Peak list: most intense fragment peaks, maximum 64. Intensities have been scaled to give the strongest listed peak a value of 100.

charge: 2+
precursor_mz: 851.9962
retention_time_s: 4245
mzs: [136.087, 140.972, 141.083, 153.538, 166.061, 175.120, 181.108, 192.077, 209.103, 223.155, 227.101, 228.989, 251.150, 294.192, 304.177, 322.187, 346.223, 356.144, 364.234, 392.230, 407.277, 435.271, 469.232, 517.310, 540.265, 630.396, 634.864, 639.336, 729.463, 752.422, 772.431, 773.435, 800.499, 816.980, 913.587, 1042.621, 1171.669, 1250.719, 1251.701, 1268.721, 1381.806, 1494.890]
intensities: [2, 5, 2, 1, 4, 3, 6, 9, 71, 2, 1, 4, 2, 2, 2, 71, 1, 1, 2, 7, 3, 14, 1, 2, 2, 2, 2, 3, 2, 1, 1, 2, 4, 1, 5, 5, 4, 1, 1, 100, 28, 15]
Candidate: AHILPEELAVIAASIR
Reliability: secure
Alternative assignments: nothing close
Theoretical neutral mass: 1701.9778 Da; Precursor error: +0.1 ppm; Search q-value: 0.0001
Assigned peaks: y1 = 175.120, y5 = 517.310, y6 = 630.396, y7 = 729.463, y8 = 800.499, y9 = 913.587, y10 = 1042.621, y11 = 1171.669, y12 = 1268.721, y12 2+ = 634.864, y13 = 1381.806, y14 = 1494.890, b2 = 209.103, b3 = 322.187, b4 = 435.271, y12-H2O = 1250.719, y12-NH3 = 1251.701, b3-H2O = 304.177, a2 = 181.108, a3 = 294.192, a4 = 407.277, internal HI-CO = 223.155, internal PE = 227.101, internal HI = 251.150, internal PEE = 356.144, internal HIL = 364.234, internal LPEE = 469.232, internal PEELA = 540.265, internal PEELAV = 639.336

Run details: The sample: organism: Metallosphaera javensis; material: whole cells; treatment: none (host monoculture). The protein sample was treated with trypsin for digestion. The measurements used Orbitrap Exploris 480 as the mass spectrometer and HCD for fragmentation.